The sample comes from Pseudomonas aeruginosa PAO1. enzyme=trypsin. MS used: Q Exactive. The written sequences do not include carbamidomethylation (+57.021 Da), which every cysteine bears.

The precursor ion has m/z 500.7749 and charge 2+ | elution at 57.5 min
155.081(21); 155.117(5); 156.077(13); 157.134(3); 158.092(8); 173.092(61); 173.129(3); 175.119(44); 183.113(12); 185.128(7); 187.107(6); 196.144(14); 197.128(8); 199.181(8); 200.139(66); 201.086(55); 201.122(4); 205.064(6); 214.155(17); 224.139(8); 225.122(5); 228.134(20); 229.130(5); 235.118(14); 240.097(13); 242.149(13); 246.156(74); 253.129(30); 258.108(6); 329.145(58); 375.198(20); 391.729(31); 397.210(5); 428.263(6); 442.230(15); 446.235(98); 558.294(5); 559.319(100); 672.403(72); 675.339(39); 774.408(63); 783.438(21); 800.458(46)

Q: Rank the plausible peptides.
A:
1) AEQLIAEAR (confidence 99%)

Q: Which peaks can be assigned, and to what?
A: 157.134: int IA-CO, 158.092: y(1)-NH3, 173.092: a(2), 175.119: y(1), 185.128: int IA, 201.086: b(2), 214.155: int QL-CO, 229.130: y(2)-NH3, 240.097: int EQ-H2O, 242.149: int QL, 246.156: y(2), 258.108: int EQ, 329.145: b(3), 375.198: y(3), 391.729: y(7)-H2O(2+), 442.230: b(4), 446.235: y(4), 559.319: y(5), 672.403: y(6), 783.438: y(7)-NH3, 800.458: y(7)

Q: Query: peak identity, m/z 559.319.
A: m/z 559.319: y(5), the last 5 residues (IAEAR), charge 1+.

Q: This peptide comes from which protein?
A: Flotillin family protein (PA3729, Q9HXR3), residues 481 to 489.

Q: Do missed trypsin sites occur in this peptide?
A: No.

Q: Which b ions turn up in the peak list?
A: b2, b3 and b4.